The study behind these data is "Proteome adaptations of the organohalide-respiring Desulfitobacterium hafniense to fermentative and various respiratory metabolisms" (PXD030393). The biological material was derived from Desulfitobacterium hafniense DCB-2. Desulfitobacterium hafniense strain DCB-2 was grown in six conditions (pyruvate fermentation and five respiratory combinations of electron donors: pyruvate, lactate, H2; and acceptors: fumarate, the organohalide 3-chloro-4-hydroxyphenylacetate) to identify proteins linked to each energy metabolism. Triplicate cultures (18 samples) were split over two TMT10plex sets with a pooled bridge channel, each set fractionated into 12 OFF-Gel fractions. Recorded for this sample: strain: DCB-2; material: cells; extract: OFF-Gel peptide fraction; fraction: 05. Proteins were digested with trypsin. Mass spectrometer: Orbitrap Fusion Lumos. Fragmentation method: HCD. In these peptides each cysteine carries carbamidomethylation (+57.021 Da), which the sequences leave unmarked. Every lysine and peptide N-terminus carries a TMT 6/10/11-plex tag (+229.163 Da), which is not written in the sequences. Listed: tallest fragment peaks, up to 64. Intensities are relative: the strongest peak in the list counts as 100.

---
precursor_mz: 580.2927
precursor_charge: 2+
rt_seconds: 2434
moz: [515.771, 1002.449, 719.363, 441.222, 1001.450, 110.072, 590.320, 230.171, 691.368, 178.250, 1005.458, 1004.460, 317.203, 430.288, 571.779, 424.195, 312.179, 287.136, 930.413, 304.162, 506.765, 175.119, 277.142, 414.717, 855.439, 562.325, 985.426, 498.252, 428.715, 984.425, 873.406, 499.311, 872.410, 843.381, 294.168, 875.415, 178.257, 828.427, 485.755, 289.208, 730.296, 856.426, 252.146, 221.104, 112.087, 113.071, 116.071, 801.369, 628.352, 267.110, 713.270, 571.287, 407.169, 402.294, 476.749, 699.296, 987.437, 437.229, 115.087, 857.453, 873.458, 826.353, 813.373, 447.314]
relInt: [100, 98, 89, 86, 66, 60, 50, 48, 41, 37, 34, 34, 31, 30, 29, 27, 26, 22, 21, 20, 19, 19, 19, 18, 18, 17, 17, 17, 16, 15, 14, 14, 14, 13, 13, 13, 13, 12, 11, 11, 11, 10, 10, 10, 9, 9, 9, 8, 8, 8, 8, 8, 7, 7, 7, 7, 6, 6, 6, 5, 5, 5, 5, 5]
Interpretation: SLCEHRE (0.98)
Modified residues: only the fixed ones
Molecular formula: C44[13C]4H79N14[15N]O16S
Monoisotopic mass: 1158.5654 Da
Precursor error: +4.7 ppm
Share of listed intensity explained: 50%
Cleavages seen: 6 of 6
Protein match: Iron-containing alcohol dehydrogenase (Dhaf_0588, B8FV08)
Location: 362-368
Taxon: Desulfitobacterium hafniense
Measured neutral mass: 1158.571 Da
Order not fixed by the main ion series: none
Marked peaks: immonium H 110.072; immonium R-NH3 112.087; intact tag 230.171; internal-EH 267.110; y2-NH3 287.136; a1 289.208; internal-HR 294.168; y2 304.162; b1 317.203; a2 402.294; y3-NH3 424.195; b5(2+) 428.715; b2 430.288; y3 441.222; b6-NH3(2+) 498.252; b6(2+) 506.765; a3 562.325; precursor-H2O(2+) 571.287; precursor-NH3(2+) 571.779; b3 590.320; a4 691.368; y5-NH3 713.270; b4 719.363; y5 730.296; y6-NH3 826.353; a5 828.427; y6 843.381; b5 856.426